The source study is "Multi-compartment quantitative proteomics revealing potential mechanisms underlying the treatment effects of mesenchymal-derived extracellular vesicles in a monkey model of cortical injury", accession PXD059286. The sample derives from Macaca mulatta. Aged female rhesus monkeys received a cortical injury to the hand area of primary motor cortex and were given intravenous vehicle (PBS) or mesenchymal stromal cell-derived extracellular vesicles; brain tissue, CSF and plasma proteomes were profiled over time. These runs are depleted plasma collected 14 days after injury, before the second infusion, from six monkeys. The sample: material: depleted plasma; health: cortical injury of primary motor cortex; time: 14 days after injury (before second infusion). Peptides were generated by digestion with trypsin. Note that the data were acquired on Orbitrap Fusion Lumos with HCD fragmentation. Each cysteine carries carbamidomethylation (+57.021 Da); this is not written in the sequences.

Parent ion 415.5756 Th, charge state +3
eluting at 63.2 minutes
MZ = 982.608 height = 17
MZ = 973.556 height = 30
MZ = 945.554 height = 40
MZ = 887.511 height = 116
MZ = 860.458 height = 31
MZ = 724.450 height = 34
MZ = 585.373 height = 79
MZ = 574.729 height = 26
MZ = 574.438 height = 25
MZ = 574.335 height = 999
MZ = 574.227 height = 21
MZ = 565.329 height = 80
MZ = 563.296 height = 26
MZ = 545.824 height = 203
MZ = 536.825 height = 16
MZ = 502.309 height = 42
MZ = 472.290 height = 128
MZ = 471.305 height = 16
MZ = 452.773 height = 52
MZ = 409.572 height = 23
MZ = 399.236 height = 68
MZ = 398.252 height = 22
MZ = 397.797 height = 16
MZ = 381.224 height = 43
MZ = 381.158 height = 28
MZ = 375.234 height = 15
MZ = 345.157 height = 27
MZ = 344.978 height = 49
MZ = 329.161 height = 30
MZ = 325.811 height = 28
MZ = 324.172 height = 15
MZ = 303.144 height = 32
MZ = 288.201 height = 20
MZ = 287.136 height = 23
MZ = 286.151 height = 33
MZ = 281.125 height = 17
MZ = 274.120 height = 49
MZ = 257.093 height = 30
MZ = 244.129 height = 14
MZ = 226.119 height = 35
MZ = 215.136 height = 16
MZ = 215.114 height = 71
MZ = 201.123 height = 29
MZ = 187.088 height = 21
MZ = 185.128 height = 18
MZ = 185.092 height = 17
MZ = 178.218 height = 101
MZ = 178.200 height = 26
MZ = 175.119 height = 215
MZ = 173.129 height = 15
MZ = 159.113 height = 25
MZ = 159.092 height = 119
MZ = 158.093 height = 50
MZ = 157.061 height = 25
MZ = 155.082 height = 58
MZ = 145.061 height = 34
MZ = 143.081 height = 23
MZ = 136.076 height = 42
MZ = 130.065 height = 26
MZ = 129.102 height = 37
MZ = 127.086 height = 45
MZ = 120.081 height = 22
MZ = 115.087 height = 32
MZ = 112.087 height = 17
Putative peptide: PGSVYRLPSLR
Posterior probability: 99%
Mods: none
Formula: C56H93N17O15
Monoisotopic mass: 1243.7037 Da
Error: +1.0 ppm
Intensity explained: 64%
Bonds covered: 9 of 10
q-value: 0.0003
Precursor neutral mass: 1243.705 Da
Peptide ends: one end was not made by the enzyme
Fragment assignments:
112.09	immonium R-NH3
127.09	a2
136.08	immonium Y
145.06	internal GS
155.08	b2
158.09	y1-NH3
173.13	internal SL-CO
175.12	y1
185.09	internal PS
201.12	internal SL
226.12	internal GSV-H2O
244.13	internal GSV
288.20	y2
375.23	y3
409.57	precursor-H2O^3
452.77	y7^2
472.29	y4
502.31	y8^2
545.82	y9^2
565.33	y10-H2O^2
574.34	y10^2
585.37	y5
724.45	y6-NH3
887.51	y7-NH3